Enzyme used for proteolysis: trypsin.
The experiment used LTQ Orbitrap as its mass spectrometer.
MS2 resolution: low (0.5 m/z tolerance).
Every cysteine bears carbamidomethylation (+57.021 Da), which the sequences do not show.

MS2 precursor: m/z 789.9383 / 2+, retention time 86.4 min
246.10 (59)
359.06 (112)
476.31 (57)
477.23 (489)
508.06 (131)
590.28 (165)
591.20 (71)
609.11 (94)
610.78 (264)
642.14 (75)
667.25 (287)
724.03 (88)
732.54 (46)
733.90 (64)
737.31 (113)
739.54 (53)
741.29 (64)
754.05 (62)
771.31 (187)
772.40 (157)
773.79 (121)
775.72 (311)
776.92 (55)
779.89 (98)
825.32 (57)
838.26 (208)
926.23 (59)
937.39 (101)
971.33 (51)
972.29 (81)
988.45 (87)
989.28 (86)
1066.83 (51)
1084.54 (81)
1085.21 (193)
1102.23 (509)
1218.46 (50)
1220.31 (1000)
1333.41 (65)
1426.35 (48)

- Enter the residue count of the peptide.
  Residue count: 14.

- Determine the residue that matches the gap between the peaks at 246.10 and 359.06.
  Gap 112.96: leucine or isoleucine (L/I), residue mass 113.08.

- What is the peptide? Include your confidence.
  1) MNLPGEVTFLPLNK[+6.0201] - 0.99

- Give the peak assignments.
    246.10 b2
  359.06 b3
  477.23 y4
  590.28 y5
  591.20 y5 isotope
  610.78 y11^2+
  642.14 b6
  667.25 y12^2+
  724.03 b7-NH3 or y13^2+
  737.31 y6
  741.29 b7
  825.32 b8-NH3
  838.26 y7
  937.39 y8
  971.33 b9-H2O
  972.29 b9-NH3
  1102.23 b10
  1220.31 y11

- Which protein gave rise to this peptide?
  Structural maintenance of chromosomes protein 3 (Smc3, Q9CW03), residues 579 to 592.